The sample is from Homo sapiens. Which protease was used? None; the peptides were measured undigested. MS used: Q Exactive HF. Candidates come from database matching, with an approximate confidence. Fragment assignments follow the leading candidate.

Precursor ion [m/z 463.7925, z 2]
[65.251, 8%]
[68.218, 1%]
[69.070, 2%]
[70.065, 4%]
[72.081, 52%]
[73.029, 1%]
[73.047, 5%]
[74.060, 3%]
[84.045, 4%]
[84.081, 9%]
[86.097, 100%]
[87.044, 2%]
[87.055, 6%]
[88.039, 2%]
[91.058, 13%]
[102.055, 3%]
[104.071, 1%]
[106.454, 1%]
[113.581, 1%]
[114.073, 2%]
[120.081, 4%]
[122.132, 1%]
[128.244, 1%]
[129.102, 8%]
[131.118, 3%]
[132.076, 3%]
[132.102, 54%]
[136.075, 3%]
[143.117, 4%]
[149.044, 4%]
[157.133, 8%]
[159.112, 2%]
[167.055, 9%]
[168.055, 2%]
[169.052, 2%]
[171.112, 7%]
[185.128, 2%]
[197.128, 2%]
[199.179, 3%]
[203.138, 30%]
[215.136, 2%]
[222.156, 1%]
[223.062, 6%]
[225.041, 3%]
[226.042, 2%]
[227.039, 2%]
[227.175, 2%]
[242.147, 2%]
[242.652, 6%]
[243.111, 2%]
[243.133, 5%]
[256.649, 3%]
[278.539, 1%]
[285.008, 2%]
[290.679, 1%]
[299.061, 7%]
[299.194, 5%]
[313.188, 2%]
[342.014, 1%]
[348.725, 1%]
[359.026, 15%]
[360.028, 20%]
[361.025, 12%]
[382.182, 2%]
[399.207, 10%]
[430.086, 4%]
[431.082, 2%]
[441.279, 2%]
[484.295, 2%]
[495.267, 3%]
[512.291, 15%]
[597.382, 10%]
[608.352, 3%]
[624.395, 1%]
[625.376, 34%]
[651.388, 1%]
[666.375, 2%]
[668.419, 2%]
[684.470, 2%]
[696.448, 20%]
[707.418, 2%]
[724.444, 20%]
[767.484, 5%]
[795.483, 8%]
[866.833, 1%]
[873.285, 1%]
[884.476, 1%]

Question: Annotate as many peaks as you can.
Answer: 132.102 = y1, 203.138 = y2, 684.470 = y6, 243.111 = b2, 399.207 = b3, 512.291 = b4, 256.649 = b4²⁺, 625.376 = b5, 313.188 = b5²⁺, 724.444 = b6, 795.483 = b7, 185.128 = y2-H2O, 382.182 = b3-NH3, 495.267 = b4-NH3, 608.352 = b5-NH3, 707.418 = b6-NH3, 87.055 = a1, 484.295 = a4, 597.382 = a5, 696.448 = a6, 767.484 = a7, 143.117 = int(VA-CO), 171.112 = int(VA), 199.179 = int(LL-CO), 227.175 = int(LL), 72.081 = V immonium, 84.045 = Q-NH3 immonium, 86.097 = L/I immonium

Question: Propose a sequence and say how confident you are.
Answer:
* NQRLLVAL [99%]

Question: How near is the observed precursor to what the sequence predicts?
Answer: The error is -0.5 ppm, given a calculated m/z of 463.7927.

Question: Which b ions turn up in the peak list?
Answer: b2, b3, b4, b5, b6 and b7.

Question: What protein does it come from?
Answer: Nucleoprotein TPR (TPR, P12270), residues 550 to 557.